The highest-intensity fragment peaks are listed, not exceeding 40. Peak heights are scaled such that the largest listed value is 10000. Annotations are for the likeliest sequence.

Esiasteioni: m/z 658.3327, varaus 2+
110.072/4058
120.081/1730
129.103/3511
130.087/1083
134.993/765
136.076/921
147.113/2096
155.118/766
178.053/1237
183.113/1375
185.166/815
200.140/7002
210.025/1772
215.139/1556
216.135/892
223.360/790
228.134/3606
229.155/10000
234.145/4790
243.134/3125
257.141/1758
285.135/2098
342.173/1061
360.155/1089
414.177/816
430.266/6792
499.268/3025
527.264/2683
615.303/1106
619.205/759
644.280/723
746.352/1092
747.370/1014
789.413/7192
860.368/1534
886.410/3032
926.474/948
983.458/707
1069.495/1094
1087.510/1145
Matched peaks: 147.113: y1 +K | 234.145: y2 +S | 430.266: y4 +PV | 789.413: y7 +PFD | 926.474: y8 +H | 243.134: b2 +LE | 527.264: b4 +FH | 886.410: b7 +PFD | 983.458: b8 +P | 129.103: y1-18 | 130.087: y1-17 | 216.135: y2-18 | 215.139: a2 | 499.268: a4 | 257.141: FH-28 internal | 285.135: FH internal | 360.155: PFD internal | 414.177: EFH internal | 110.072: H immonium | 120.081: F immonium
Rank 1: LEFHPFDPVSK
Match confidence: fairly high, 90%
PTMs: none; Elemental formula: C63H90N14O17; Error: -7.6 ppm; Share of listed intensity explained: 58%; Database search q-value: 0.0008; Observed mass: 1314.651 Da; Order not shown by the fragments: L1-E2, P5-D7

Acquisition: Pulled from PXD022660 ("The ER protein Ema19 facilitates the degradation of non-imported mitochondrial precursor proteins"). Species in the dataset: Chlamydomonas reinhardtii and Saccharomyces cerevisiae. Conditions of this sample: material: cell lysate; medium: full medium with 2% glucose; extract: GFP-Trap co-immunoprecipitation, on-bead tryptic digest. Digest: trypsin. These spectra were measured on Q Exactive HF. The software merged each recognised isotope cluster into one peak at charge 1.